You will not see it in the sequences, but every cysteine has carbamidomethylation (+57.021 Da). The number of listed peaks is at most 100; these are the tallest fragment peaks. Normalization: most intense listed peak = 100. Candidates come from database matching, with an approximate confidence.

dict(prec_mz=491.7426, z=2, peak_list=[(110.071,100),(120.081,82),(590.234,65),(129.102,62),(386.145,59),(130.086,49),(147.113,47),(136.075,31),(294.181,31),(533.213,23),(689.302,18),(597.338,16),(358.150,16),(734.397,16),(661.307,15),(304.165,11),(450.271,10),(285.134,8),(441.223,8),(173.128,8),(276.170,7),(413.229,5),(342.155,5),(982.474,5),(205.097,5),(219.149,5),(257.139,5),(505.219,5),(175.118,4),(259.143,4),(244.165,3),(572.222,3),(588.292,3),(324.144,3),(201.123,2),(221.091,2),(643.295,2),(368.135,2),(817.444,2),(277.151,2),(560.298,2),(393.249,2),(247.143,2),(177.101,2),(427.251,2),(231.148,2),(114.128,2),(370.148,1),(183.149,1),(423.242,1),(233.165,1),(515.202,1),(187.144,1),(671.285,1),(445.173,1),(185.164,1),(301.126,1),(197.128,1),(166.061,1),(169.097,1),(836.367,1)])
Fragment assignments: y1 (147.11), y2 (294.18), y3 (393.25), y4 (450.27), y5 (597.34), y6 (734.40), b3 (386.15), b4 (533.21), b5 (590.23), b6 (689.30), b7 (836.37), y1-H2O (129.10), y1-NH3 (130.09), y2-H2O (276.17), y2-NH3 (277.15), b3-H2O (368.14), b4-H2O (515.20), b5-H2O (572.22), a2 (221.09), a3 (358.15), a4 (505.22), a6 (661.31), prec (982.47), int(FG-CO) (177.10), int(FG) (205.10), int(VF-CO) (219.15), int(VF) (247.14), int(HF-CO) (257.14), int(HF) (285.13), int(YH) (301.13), int(FGV) (304.17), int(HFG) (342.16), int(HFGV) (441.22), imm(H) (110.07), imm(F) (120.08), imm(Y) (136.08)
Likeliest peptide: [+27.9949]-GYHFGVFK (85%); or other (15%)
Modified residues: formylation on the N-terminus
Formula: C49H63N11O11
Cleavages seen: 6 of 7
Order not shown by the fragments: G1-Y2

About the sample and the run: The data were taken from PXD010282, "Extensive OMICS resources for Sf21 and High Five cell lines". The study's record names Spodoptera frugiperda and Trichoplusia ni. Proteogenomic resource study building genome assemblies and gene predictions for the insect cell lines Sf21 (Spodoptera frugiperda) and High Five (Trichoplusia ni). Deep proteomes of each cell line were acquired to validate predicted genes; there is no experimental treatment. Sample conditions: strain: Sf21; material: cells; extract: tryptic peptides, high pH reversed-phase prefractionated; method: MaxQuant Andromeda peak list, HCD FTMS. Protease: trypsin. Fragment peaks have been charge-reduced to 1+ wherever their charge could be determined.